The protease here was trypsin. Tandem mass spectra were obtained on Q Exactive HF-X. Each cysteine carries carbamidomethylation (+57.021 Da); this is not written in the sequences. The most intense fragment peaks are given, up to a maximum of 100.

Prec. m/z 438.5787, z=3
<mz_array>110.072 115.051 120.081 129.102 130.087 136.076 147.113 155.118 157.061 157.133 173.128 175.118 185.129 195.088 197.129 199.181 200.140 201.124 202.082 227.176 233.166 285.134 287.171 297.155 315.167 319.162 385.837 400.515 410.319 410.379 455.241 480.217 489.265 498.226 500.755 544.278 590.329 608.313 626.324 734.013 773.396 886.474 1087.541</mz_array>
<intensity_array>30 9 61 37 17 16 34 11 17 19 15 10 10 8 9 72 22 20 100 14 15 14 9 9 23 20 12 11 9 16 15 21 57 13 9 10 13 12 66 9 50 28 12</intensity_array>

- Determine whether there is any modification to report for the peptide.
  No modification to report.

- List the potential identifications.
  ILSNLFHGLGDK - 0.99

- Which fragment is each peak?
  110.07 imm H
120.08 imm F
129.10 y1-H2O
130.09 y1-NH3
147.11 y1
173.13 int(LS-CO)
195.09 int(HG)
199.18 a2
201.12 int(LS)
202.08 int(SN)
227.18 b2
285.13 int(FH)
297.16 int(LSN-H2O)
315.17 int(LSN)
319.16 y3
455.24 int(LFHG)
489.27 y5
500.76 y9(2+)
544.28 y10(2+)
608.31 y6-H2O
626.32 y6
773.40 y7
886.47 y8
1087.54 y10